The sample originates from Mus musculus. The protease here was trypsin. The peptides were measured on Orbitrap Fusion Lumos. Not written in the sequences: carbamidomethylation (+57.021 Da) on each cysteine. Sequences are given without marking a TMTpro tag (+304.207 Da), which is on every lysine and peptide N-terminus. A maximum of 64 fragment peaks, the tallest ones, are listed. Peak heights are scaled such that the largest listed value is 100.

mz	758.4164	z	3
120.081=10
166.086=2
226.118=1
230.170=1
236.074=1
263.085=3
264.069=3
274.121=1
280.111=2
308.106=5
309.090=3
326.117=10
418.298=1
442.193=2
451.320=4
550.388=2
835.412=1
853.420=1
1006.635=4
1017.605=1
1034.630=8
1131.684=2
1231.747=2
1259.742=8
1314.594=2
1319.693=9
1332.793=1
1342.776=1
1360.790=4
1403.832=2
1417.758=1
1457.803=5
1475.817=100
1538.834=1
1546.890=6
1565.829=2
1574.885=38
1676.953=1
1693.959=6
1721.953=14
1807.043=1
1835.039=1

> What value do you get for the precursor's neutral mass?
Neutral mass = 3 × (m/z − 1.00728) = 2272.227 Da.

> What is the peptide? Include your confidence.
LRPLSYPQTDVFLICF
Assignment confidence: 0.99
Competing matches: -

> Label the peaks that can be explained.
{"120.08": "F immonium", "166.09": "y(1)", "226.12": "internal-PQ", "274.12": "internal-IC", "308.11": "y(2)-H2O", "326.12": "y(2)", "418.30": "b(1)", "442.19": "internal-PQTD", "1006.64": "a(6)", "1017.61": "b(6)-NH3", "1034.63": "b(6)", "1131.68": "b(7)", "1231.75": "a(8)", "1259.74": "b(8)", "1332.79": "a(9)", "1342.78": "b(9)-H2O", "1360.79": "b(9)", "1457.80": "b(10)-H2O", "1475.82": "b(10)", "1546.89": "a(11)", "1574.89": "b(11)", "1693.96": "a(12)", "1721.95": "b(12)", "1807.04": "a(13)", "1835.04": "b(13)"}

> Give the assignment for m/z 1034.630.
The peak at m/z 1034.630 is assigned to b(6), which represents the first 6 residues (LRPLSY), charge 1+.

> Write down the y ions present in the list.
y1 and y2.

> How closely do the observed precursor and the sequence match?
The calculated m/z comes out at 758.4156, for an error of +1.0 ppm.

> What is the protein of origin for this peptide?
Ras-related C3 botulinum toxin substrate 1 (Rac1, P63001), residues 67 to 82; the same sequence is also encoded elsewhere (other genes: 2).